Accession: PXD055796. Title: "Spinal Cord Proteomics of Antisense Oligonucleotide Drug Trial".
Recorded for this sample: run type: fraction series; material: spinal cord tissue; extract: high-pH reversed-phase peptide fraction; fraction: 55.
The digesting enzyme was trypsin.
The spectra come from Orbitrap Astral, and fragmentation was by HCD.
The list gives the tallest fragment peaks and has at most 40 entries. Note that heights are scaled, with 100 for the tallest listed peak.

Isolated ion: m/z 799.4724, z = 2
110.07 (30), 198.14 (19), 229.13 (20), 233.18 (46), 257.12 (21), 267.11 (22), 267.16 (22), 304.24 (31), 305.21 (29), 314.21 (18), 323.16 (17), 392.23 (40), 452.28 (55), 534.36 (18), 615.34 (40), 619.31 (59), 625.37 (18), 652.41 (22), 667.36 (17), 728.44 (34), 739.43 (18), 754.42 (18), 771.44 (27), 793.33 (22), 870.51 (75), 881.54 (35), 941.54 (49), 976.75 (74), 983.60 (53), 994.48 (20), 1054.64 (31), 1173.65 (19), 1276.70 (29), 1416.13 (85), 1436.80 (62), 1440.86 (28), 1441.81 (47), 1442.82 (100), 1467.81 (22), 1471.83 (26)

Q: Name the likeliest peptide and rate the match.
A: (tmtpro)-FYLVGGLLAGGAR [very high, 99%]

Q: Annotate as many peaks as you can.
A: [(229.13, "y2-NH3"), (257.12, "internal AGGA"), (305.21, "tag ion"), (452.28, "b1"), (615.34, "b2"), (728.44, "b3"), (754.42, "y9-NH3"), (771.44, "y9"), (870.51, "y10"), (941.54, "b6"), (983.60, "y11"), (1054.64, "b7")]

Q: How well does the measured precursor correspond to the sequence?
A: From the calculated m/z, 799.4729, an error of -0.6 ppm follows.

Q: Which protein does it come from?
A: Kelch domain-containing protein 9 (KLHDC9, Q8NEP7), residues 40 to 52.